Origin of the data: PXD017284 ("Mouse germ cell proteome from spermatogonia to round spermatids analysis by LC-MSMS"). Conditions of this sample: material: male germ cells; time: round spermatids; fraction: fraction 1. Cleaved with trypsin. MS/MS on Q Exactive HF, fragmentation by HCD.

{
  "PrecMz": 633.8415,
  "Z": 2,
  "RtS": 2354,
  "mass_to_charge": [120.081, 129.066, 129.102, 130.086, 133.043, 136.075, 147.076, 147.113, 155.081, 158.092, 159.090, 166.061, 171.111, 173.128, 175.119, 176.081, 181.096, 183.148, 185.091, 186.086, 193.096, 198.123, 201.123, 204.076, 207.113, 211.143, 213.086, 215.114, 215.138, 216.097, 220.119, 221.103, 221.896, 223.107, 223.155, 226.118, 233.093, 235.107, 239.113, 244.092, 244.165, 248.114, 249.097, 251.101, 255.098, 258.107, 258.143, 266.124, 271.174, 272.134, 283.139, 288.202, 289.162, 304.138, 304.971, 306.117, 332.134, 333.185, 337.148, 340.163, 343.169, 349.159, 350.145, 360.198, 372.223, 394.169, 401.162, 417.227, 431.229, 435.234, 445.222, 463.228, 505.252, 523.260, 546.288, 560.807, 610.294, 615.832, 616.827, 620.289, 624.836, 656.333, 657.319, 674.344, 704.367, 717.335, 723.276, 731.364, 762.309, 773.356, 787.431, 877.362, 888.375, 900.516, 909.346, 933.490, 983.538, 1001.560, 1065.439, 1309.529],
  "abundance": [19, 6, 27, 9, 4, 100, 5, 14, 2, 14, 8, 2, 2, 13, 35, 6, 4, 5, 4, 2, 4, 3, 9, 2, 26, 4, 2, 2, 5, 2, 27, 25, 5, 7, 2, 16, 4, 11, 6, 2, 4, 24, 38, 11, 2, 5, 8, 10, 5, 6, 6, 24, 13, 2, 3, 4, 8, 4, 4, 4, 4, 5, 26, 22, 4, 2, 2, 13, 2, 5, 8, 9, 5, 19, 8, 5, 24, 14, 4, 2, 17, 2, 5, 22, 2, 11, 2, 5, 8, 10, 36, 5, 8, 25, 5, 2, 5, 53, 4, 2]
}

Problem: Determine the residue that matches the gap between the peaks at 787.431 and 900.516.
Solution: The residue mass of leucine or isoleucine (L/I) is 113.084, which matches the gap of 113.085.

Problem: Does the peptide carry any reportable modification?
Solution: No modifications to list.

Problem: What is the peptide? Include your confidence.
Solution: QHTLLQEELR, confident

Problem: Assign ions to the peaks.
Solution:
| m/z | ion |
|---|---|
| 158.092 | y1-17 |
| 175.119 | y1 |
| 248.114 | b2-18 |
| 249.097 | b2-17 |
| 266.124 | b2 |
| 271.174 | y2-17 |
| 288.202 | y2 |
| 349.159 | b3-18 |
| 350.145 | b3-17 |
| 463.228 | b4-17 |
| 546.288 | y4 |
| 560.807 | y9-18^2 |
| 624.836 | parent-18^2 |
| 656.333 | y5-18 |
| 657.319 | y5-17 |
| 674.344 | y5 |
| 704.367 | b6-17 |
| 787.431 | y6 |
| 900.516 | y7 |
| 1001.560 | y8 |

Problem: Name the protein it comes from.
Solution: Rho guanine nucleotide exchange factor 2 (Arhgef2, Q60875), residues 809 to 818.

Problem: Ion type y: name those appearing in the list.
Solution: y1, y2, y4, y5, y6, y7 and y8.

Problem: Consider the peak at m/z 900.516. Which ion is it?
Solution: The m/z 900.516 peak is y7, meaning the last 7 residues (LLQEELR), charge 1+.